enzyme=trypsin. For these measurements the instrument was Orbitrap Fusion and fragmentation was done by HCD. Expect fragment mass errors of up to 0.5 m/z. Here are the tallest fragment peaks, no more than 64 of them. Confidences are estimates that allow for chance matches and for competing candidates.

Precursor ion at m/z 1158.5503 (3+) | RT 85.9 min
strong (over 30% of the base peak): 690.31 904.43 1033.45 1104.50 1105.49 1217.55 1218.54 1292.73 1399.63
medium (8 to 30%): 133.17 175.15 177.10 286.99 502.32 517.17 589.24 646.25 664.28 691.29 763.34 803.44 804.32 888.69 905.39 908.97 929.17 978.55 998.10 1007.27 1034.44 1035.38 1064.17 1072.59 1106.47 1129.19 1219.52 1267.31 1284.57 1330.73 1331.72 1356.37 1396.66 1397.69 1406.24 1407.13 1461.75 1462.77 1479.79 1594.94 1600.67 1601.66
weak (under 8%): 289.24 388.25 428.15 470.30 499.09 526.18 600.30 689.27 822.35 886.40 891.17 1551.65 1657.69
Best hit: GGGDETFVQGRYEGFGPNGSMIIAETLTSNVNR - near certain, 99%
PTMs: none
Formula: C148H229N43O52S
Theoretical neutral mass: 3472.6317 Da
Precursor error: -0.8 ppm
Cleavages seen: 18 of 32
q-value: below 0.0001
Observed mass: 3472.629 Da
Assignments: 175.15 -> y1 +R; 289.24 -> y2 +N; 388.25 -> y3 +V; 502.32 -> y4 +N; 589.24 -> y5 +S; 690.31 -> y6 +T; 803.44 -> y7 +L; 904.43 -> y8 +T; 1033.45 -> y9 +E; 1217.55 -> y11 +IA; 1330.73 -> y12 +I; 1461.75 -> y13 +M; 908.97 -> y17²⁺; 1356.37 -> y25²⁺; 286.99 -> b4; 517.17 -> b6 +ET; 664.28 -> b7 +F; 763.34 -> b8 +V; 1600.67 -> b15; 1657.69 -> b16 +G; 1007.27 -> b20²⁺; 1072.59 -> b21²⁺ +M; 1129.19 -> b22²⁺ +I; 886.40 -> y8-H2O; 600.30 -> y11-H2O²⁺; 499.09 -> b6-H2O; 646.25 -> b7-H2O; 998.10 -> b20-H2O²⁺; 1104.50 -> y10 or b11; 1396.66 -> b13 or y26-H2O²⁺; 804.32 -> y7 13C; 905.39 -> y8 13C; 1034.44 -> y9 13C; 1218.54 -> y11 13C; 1331.72 -> y12 13C; 1601.66 -> b15 13C